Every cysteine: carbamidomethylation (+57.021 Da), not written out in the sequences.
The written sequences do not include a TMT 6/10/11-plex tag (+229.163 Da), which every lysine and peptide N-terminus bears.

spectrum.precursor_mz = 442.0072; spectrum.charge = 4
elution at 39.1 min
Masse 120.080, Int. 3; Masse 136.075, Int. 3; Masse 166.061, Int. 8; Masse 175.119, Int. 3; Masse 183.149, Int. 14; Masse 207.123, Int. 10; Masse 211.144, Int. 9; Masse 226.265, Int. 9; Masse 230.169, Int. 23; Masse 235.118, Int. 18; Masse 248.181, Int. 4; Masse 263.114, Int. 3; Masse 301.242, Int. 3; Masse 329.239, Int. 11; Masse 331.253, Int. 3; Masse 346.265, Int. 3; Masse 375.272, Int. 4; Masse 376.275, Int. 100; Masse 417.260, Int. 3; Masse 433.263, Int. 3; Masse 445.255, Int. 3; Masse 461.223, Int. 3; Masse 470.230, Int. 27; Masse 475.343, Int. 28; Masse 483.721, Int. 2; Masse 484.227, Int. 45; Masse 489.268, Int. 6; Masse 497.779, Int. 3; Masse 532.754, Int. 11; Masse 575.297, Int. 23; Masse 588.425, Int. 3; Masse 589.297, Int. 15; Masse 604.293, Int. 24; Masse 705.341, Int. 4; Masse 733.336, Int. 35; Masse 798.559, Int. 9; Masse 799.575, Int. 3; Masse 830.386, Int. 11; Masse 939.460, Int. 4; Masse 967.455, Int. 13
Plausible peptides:
  VCDEPHPLLVK: 99%
Modified residues: only the fixed ones; Molecular formula: C74[13C]8H135N17[15N]2O21S; Theoretical neutral mass: 1764.0010 Da; Share of listed intensity explained: 78%; Protein's organism: Homo sapiens; Neutral mass: 1764.000 Da; Residues the ladder does not order: none
Ion assignments:
183.149  int. PL-CO
207.123  int. PH-CO
211.144  int. PL
230.169  tag ion
235.118  int. PH
301.242  a1
329.239  b1
376.275  y1
445.255  int. PHPL
475.343  y2
484.227  b6++
489.268  b2
532.754  b7++
588.425  y3
589.297  b8++
604.293  b3
705.341  a4
733.336  b4
798.559  y5
830.386  b5
967.455  b6

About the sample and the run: The sample material stems from Homo sapiens. For digestion, trypsin was used. The peptide ions were fragmented by HCD; the mass spectrometer was Orbitrap Fusion.